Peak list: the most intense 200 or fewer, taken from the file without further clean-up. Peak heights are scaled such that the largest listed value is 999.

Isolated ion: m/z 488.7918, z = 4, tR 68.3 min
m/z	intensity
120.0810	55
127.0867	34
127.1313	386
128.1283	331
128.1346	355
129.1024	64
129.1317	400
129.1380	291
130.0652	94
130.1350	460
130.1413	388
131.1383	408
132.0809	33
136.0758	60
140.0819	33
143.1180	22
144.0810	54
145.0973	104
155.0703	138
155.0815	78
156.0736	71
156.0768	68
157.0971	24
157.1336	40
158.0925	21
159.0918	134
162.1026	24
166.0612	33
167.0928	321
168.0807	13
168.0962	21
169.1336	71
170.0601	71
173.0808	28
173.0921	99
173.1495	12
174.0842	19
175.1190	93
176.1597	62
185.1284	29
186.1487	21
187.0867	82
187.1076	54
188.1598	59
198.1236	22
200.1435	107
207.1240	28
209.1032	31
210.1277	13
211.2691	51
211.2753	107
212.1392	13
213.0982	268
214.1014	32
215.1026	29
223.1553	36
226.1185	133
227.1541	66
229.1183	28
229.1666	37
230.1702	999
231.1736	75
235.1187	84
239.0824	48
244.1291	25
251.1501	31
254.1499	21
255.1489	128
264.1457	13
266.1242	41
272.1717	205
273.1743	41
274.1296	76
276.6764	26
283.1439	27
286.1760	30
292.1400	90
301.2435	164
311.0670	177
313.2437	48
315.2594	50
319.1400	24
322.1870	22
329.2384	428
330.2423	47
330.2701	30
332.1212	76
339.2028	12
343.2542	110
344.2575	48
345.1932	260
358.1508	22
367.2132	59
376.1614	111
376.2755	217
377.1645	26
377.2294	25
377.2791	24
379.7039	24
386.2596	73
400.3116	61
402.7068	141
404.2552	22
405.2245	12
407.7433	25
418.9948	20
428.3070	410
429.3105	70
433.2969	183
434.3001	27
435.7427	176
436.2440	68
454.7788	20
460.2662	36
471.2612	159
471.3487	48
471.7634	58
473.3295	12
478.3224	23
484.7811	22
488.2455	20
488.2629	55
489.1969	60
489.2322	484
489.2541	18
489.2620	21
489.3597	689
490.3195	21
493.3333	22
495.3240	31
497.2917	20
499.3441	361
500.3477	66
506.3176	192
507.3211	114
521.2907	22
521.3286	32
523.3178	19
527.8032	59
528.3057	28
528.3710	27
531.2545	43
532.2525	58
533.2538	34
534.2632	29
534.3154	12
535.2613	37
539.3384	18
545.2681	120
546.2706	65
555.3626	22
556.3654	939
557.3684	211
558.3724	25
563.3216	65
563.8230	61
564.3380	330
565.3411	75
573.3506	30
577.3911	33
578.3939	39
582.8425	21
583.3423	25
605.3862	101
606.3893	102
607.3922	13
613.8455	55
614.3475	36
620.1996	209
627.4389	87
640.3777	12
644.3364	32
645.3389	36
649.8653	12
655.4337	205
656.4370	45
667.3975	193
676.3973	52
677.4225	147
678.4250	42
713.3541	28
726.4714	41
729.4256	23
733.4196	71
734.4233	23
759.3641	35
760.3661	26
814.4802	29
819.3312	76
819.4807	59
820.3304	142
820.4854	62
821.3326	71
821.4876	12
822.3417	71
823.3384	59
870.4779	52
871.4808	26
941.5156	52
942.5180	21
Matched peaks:
y1: 213.0982
y2: 376.1614
y3: 733.4196
y3^2: 367.2132
y4: 870.4779
y4^2: 435.7427
y5: 941.5156
y5^2: 471.2612
y6^2: 527.8032
y7^2: 563.3216
y8^2: 613.8455
b1: 329.2384
b2: 428.3070
b3: 499.3441
b4: 556.3654
b5: 655.4337
b6: 726.4714
y2-H2O: 358.1508
a1: 301.2435
a2: 400.3116
a3: 471.3487
a4: 528.3710
a5: 627.4389
ATA-H2O internal: 226.1185
ATA internal: 244.1291
TAL internal: 286.1760
LAH internal: 322.1870
AHK(tmt)Y internal: 729.4256
imm Y: 136.0758
cleaved tag: 230.1702
tag reporter: 127.1313
tag reporter: 128.1283
tag reporter: 128.1346
tag reporter: 129.1317
tag reporter: 129.1380
tag reporter: 130.1350
tag reporter: 130.1413
tag reporter: 131.1383
y1+i: 214.1014
cleaved tag+i: 231.1736
b1+i: 330.2423
y2+i: 377.1645
b2+i: 429.3105
y4^2+i: 436.2440
y5^2+i: 471.7634
b3+i: 500.3477
y6^2+i: 528.3057
b4+i: 557.3684
b4+2i: 558.3724
y7^2+i: 563.8230
y8^2+i: 614.3475
b5+i: 656.4370
y3+i: 734.4233
y4+i: 871.4808
y5+i: 942.5180
Match: (tmt)-VVAGVATALAHK(tmt)YH(cam) (fair)
Observed mass: 1951.138 Da

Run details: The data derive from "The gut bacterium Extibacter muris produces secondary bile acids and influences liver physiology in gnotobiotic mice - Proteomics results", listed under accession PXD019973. Source organism: Mus musculus. Proteolysis was carried out with trypsin. Spectra were acquired on Q Exactive HF.